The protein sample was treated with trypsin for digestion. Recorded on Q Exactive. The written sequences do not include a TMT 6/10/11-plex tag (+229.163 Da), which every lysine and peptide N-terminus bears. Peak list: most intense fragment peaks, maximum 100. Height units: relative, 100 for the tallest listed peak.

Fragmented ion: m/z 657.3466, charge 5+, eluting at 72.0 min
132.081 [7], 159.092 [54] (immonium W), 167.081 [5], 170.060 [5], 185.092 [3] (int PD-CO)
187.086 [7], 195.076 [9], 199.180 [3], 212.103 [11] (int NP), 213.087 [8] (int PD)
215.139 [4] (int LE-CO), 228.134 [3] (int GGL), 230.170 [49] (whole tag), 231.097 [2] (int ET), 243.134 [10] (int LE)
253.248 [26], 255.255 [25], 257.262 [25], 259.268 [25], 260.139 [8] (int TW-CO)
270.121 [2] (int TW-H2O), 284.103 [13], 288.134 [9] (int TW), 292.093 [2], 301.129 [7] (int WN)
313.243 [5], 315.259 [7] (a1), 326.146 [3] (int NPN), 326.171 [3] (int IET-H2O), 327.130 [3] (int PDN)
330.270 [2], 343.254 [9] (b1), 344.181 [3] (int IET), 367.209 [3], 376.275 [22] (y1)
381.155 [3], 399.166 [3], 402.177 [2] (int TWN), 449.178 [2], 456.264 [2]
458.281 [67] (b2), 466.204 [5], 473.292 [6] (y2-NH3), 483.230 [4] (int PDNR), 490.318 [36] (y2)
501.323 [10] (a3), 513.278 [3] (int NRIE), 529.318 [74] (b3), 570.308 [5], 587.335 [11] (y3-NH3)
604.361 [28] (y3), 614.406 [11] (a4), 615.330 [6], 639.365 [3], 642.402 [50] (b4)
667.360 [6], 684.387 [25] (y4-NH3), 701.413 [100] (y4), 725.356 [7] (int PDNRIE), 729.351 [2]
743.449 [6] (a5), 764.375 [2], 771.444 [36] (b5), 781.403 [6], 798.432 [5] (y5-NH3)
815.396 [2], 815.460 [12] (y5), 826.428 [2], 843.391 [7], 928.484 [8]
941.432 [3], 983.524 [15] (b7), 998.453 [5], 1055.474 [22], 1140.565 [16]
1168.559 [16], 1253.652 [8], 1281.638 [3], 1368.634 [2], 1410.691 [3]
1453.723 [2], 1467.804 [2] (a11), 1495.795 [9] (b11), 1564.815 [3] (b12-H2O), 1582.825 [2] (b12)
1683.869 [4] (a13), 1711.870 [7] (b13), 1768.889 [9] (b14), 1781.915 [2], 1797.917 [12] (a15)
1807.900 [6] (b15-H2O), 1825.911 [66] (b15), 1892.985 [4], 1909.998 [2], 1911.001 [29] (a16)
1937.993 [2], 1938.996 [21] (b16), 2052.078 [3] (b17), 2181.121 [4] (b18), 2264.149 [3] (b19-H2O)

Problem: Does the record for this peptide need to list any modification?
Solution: None.

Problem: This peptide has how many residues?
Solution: It contains 25 residues.

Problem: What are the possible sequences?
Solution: LDALEPDNRIESEGGLIETWNPNNK (99%)